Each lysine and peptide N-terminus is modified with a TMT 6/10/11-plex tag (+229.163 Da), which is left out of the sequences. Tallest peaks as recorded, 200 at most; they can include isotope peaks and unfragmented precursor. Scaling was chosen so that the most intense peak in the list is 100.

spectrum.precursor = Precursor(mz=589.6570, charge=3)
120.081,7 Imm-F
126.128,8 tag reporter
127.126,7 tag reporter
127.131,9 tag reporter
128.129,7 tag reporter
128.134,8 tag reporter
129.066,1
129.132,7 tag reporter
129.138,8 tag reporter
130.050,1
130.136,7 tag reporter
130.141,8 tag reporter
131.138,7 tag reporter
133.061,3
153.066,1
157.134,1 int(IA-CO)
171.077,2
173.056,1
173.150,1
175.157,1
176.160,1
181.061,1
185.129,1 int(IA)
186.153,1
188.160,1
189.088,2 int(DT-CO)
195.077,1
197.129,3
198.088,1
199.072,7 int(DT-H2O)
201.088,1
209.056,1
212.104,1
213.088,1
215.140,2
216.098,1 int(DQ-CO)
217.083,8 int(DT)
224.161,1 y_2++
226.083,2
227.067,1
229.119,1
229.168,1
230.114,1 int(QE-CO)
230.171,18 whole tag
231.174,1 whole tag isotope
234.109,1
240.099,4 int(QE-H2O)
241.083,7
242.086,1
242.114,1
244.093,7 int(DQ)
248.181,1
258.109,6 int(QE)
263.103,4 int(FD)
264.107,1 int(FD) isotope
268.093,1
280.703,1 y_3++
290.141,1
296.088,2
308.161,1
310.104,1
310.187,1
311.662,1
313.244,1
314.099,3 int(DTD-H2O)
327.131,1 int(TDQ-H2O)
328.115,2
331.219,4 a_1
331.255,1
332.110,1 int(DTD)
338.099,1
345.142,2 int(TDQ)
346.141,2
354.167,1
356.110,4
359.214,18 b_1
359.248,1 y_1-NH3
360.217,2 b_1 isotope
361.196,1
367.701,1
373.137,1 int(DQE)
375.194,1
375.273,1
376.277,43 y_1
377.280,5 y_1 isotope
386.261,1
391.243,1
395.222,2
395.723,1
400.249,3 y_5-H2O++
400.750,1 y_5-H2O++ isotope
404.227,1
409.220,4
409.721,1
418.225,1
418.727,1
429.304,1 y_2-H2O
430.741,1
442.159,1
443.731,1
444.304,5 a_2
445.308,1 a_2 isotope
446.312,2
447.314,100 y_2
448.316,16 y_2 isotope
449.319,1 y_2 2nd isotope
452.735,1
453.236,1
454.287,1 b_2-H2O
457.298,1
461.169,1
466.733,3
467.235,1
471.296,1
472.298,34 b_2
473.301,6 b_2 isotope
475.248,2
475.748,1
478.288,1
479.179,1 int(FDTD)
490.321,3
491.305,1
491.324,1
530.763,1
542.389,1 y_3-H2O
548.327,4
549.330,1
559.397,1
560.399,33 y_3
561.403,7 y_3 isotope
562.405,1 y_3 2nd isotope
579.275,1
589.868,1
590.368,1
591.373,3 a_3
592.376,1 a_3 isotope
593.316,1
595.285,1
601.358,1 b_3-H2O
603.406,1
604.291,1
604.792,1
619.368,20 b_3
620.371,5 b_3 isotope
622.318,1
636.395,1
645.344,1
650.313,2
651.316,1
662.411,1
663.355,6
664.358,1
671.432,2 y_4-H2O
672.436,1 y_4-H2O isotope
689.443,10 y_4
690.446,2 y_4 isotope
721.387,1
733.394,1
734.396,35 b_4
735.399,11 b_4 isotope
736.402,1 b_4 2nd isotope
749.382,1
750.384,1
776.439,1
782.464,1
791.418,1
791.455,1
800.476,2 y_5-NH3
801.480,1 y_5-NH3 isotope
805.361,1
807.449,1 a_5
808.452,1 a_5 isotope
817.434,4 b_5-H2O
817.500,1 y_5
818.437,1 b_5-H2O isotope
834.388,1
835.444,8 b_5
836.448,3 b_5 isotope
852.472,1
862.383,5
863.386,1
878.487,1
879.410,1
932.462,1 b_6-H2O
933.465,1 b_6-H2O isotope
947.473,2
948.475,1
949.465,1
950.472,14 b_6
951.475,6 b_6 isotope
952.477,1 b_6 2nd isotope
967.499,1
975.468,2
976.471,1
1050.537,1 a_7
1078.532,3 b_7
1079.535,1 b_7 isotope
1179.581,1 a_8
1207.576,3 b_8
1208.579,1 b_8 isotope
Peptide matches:
#1 EIFDTDQEIAK: 0.99
Monoisotopic mass: 1765.9504 Da
Bonds covered: 10 of 10
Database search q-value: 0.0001
From protein: GEO01805p1 (SkpB, Q7KJ69)
Location: 12-22
Precursor neutral mass: 1765.949 Da
Residues the ladder does not order: none

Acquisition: Derived from Drosophila melanogaster. Conditions of this sample: run type: fraction series; strain: w1118; material: thorax (skeletal muscle), male; mixed conditions: age 1 week and 8 weeks; fraction: 6. The digesting enzyme was trypsin. The mass spectrometer used was Orbitrap Fusion, with HCD as the fragmentation method.